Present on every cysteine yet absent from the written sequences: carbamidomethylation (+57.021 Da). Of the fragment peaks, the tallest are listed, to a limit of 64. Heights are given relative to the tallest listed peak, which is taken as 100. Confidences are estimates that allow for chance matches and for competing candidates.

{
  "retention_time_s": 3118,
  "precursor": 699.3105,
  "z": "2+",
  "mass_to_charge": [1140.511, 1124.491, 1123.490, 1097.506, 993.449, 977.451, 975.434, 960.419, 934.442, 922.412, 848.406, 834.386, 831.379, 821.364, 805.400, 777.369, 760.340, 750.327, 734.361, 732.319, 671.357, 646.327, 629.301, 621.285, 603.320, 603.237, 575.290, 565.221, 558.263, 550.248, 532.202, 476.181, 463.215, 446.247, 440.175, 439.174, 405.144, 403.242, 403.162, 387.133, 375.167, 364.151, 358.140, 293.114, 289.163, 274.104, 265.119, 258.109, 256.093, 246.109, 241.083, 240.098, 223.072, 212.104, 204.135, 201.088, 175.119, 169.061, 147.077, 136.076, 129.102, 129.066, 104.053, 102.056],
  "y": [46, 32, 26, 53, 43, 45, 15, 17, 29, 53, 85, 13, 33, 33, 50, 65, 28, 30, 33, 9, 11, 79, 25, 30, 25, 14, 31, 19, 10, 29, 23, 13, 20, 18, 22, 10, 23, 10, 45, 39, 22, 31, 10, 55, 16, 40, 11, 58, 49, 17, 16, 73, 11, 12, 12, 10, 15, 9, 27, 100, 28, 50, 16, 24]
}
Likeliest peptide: EQYEAMAERN[+0.9840]R [0.80]; EQYEAMAER[+0.9840]NR [0.20]
Observed mass: 1396.606 Da
Fragment annotation for the leading candidate:
y1 175.119
y3 446.247
y4 575.290
y5 646.327
y6 777.369
y7 848.406
y8 977.451
y9 1140.511
b2 258.109
y4-NH3 558.263
y5-NH3 629.301
y6-NH3 760.340
y7-NH3 831.379
y8-NH3 960.419
y9-NH3 1123.490
b2-H2O 240.098
b2-NH3 241.083
b3-H2O 403.162
b4-H2O 532.202
b5-H2O 603.237
a1 102.056
internal EA 201.088
internal YE-CO 265.119
internal YE 293.114
internal YEA 364.151
M immonium 104.053
Y immonium 136.076
y9-NH3 isotope 1124.491

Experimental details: The sample is from Homo sapiens. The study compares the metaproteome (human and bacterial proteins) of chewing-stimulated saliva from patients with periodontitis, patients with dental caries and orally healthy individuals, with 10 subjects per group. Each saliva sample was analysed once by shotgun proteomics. The sample: material: stimulated saliva; extract: LysC and trypsin digest; method: nano-LC C18 reversed phase, Q Exactive HF, top12 DDA HCD. Protease used: trypsin. How were the ions fragmented? By HCD.